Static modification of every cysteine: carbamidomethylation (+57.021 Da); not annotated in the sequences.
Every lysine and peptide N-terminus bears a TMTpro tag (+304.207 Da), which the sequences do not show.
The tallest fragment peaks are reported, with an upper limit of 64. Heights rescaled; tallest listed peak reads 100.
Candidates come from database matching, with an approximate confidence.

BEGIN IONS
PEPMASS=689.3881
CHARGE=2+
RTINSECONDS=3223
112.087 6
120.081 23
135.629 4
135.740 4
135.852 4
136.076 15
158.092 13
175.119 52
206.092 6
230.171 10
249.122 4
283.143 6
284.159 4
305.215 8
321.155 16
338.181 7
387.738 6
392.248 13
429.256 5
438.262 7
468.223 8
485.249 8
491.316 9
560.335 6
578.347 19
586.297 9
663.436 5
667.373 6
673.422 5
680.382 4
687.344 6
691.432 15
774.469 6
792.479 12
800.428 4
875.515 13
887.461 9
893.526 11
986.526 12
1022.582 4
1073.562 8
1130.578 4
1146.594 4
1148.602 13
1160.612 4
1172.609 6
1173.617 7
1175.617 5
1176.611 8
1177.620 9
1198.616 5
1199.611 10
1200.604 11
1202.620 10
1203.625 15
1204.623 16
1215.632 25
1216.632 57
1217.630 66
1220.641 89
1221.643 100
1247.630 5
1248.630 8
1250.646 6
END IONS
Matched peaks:
175.119 → y1
338.181 → y2
485.249 → y3
586.297 → y4
687.344 → y5
800.428 → y6
887.461 → y7
986.526 → y8
392.248 → b1
491.316 → b2
578.347 → b3
691.432 → b4
792.479 → b5
893.526 → b6
158.092 → y1-NH3
321.155 → y2-NH3
468.223 → y3-NH3
560.335 → b3-H2O
673.422 → b4-H2O
774.469 → b5-H2O
875.515 → b6-H2O
1022.582 → b7-H2O
663.436 → a4
680.382 → p-H2O++
112.087 → imm. R-NH3
120.081 → imm. F
136.076 → imm. Y
305.215 → intact tag
Proposed sequence: SVSLTTFYR
Assignment confidence: 99%
PTMs: only the fixed ones | Chemical formula: C57[13C]7H101N13[15N]2O18 | Precursor error: -0.6 ppm | Explained intensity: 36% | Neutral mass: 1376.762 Da

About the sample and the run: The sample was sourced from Homo sapiens. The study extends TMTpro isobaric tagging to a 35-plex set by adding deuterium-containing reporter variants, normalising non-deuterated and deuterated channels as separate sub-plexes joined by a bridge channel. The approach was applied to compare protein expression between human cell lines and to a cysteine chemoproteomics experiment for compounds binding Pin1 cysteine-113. Sample details: material: cells. The proteins were cleaved with trypsin. How were the ions fragmented? By HCD.